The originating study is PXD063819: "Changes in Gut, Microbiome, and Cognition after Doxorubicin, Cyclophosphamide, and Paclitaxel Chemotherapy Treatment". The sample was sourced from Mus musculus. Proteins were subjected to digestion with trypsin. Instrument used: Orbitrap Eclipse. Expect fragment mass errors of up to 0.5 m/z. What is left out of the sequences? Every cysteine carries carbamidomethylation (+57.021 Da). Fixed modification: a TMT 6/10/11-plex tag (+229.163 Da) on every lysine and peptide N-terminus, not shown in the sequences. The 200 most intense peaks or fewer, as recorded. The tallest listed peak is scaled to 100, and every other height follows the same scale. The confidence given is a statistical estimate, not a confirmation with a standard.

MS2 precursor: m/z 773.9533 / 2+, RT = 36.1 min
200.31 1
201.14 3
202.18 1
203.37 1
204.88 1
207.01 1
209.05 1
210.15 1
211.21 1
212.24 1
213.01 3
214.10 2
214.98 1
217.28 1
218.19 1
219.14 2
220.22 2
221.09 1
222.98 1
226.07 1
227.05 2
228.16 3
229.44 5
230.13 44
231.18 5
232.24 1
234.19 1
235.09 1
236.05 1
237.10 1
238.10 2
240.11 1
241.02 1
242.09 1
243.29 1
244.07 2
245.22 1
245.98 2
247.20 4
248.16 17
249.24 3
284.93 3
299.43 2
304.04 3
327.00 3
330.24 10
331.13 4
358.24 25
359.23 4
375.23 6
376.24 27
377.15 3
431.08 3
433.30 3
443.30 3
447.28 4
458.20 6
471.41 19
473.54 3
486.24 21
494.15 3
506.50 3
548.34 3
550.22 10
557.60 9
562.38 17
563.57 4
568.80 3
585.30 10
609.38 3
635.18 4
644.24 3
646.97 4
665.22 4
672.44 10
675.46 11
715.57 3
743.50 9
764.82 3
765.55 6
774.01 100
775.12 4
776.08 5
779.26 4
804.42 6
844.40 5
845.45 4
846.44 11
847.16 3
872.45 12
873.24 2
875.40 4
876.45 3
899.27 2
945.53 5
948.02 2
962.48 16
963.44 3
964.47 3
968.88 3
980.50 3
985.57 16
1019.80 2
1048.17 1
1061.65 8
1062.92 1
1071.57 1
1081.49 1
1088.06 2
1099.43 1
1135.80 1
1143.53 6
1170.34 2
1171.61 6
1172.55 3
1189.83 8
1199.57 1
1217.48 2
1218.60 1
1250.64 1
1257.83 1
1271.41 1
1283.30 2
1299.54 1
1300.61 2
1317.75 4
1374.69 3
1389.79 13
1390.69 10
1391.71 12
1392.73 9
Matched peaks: 376.24 is y1 +K | 562.38 is y2 +W | 675.46 is y3 +L | 804.42 is y4 +E | 875.40 is y5 +A | 962.48 is y6 +S | 1061.65 is y7 +V | 1189.83 is y8 +Q | 358.24 is b1 +Q | 486.24 is b2 +Q | 585.30 is b3 +V | 672.44 is b4 +S | 743.50 is b5 +A | 872.45 is b6 +E | 985.57 is b7 +L | 1171.61 is b8 +W | 945.53 is y6-NH3 | 330.24 is a1 | 458.20 is a2 | 377.15 is y1 M+1 | 563.57 is y2 M+1 | 876.45 is y5 M+1 | 963.44 is y6 M+1 | 1172.55 is b8 M+1
Interpretation: QQVSAELWK, probability 99%
PTMs: only the fixed ones
Molecular formula: C65[13C]8H117N15[15N]2O19
Intensity explained: 34%
Protein match: Tyrosine-protein kinase BAZ1B (Baz1b, Q9Z277)
Location: 771-779
Observed mass: 1545.892 Da
Residues whose order the peaks leave open: none